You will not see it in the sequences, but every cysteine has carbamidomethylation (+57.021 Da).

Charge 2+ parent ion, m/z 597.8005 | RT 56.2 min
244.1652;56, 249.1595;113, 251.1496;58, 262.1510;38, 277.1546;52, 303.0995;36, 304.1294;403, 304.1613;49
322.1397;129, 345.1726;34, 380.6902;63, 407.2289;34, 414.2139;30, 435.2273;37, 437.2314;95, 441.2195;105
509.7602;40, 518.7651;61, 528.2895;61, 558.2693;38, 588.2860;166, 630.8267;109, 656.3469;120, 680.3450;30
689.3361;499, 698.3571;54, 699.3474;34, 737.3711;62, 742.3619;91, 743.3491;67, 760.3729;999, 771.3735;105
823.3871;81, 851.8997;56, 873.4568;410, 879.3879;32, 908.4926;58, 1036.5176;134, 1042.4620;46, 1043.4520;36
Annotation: 304.1613 is y2, 441.2195 is y3, 588.2860 is y4, 689.3361 is y5, 345.1726 is y5²⁺, 760.3729 is y6, 380.6902 is y6²⁺, 873.4568 is y7, 437.2314 is y7²⁺, 1036.5176 is y8, 518.7651 is y8²⁺, 322.1397 is b3, 435.2273 is b4, 742.3619 is y6-H2O, 743.3491 is y6-NH3, 509.7602 is y8-H2O²⁺, 304.1294 is b3-H2O, 407.2289 is a4, 249.1595 is YL-CO internal, 277.1546 is YL internal
Sequence: GTYLATFHQ(deam)R
Estimated probability: 0.99
Other possibilities: n/a
Mods: deamidation on Q9; Bonds covered: 7 of 9; From protein: Eukaryotic translation initiation factor 3 subunit B (EIF3B, P55884); Residues: 346-355; Order not fixed by the main ion series: G1-T2, Q9-R10

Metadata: Source species: Homo sapiens. Experimental condition: run type: fraction series; material: cell lysate tryptic digest; method: 2D SCX-RP UHPLC-MS/MS, long gradients; fraction: SCX 100 mM salt step. Protease used: trypsin. The data were collected using HCD fragmentation.